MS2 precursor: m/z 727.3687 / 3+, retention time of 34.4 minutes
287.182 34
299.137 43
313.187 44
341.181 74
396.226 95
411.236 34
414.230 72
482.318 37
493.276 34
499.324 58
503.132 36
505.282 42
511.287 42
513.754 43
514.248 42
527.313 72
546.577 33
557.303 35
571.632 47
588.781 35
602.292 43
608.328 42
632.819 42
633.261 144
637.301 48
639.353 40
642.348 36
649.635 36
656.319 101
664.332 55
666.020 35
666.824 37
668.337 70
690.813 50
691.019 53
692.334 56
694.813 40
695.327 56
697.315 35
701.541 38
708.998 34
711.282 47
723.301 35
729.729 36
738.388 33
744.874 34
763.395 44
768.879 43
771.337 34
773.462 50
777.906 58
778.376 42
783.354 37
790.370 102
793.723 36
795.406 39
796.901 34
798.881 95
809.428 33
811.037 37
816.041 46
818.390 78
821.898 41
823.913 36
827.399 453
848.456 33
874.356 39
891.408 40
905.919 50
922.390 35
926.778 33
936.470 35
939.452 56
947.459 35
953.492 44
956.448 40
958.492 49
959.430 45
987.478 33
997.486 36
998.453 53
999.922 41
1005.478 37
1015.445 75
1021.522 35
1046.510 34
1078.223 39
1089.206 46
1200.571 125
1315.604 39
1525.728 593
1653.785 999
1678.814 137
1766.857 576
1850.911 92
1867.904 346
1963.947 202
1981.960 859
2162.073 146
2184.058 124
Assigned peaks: 633.261 = y6, 1015.445 = y10, 1200.571 = y12 +GK, 1315.604 = y13 +D, 1525.728 = y15 +PI, 798.881 = y16^2+ +A, 1653.785 = y17 +G, 827.399 = y17^2+, 1766.857 = y18 +L, 1867.904 = y19 +T, 1981.960 = y20 +N, 313.187 = b3 +VVN, 414.230 = b4 +T, 527.313 = b5 +L, 790.370 = y16-17^2+, 818.390 = y17-18^2+, 1850.911 = y19-17, 1963.947 = y20-18, 396.226 = b4-18, 499.324 = a5, 511.287 = int. PIDGK
Likeliest peptide: VVNTLGAPIDGKGPLDHDGFSA
Conf.: fairly confident, 90%
Calculated mass: 2179.0909 Da
Matched intensity: 59%
Bond coverage: 10 of 21
Source protein: ATP synthase subunit alpha (atpA, P0ABB2)
Specificity: one end was not made by the enzyme
Order taken from the database: P8-I9, G11-K12, G13-D16, H17-A22

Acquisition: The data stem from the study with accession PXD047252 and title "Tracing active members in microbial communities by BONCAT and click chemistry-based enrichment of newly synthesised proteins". The study covers Saccharomyces cerevisiae and Escherichia coli str. K-12 substr. W3110. Experimental condition: extract: newly synthesised protein eluate (amino acid-blocked streptavidin beads). Protease used: trypsin. The mass spectrometer was Bruker Daltonics timsTOF series.